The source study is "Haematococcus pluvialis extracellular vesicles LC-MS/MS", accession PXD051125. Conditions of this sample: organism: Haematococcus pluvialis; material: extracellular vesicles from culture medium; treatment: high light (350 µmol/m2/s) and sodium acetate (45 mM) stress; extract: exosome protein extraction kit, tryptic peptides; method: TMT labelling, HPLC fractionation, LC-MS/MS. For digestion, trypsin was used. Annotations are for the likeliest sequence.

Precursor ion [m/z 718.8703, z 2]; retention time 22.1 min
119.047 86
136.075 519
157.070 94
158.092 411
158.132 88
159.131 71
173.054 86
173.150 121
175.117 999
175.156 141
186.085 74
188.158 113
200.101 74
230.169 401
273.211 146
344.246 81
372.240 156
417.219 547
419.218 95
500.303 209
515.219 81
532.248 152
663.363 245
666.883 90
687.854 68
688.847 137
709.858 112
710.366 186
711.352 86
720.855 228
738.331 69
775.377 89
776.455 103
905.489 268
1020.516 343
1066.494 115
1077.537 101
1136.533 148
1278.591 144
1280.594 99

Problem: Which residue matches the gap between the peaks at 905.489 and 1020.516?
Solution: Taking the difference yields 115.027, in agreement with aspartate (D), residue mass 115.027.

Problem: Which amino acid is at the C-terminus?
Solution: Arginine, symbol R.

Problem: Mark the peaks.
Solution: imm. Y at 136.075, y1-NH3 at 158.092, int(DG) at 173.054, y1 at 175.117, int(AN) at 186.085, int(AQ) at 200.101, cleaved tag at 230.169, a1 at 273.211, a2 at 344.246, b2 at 372.240, y4 at 417.219, b3 at 500.303, y5-NH3 at 515.219, y5 at 532.248, b4 at 663.363, precursor-H2O++ at 709.858, precursor-NH3++ at 710.366, b5 at 776.455, b6 at 905.489, b7 at 1020.516, b8 at 1077.537, y10 at 1136.533

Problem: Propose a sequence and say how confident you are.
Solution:
1. (+229.16)-AAQYLEDGANR (near certain, 99%)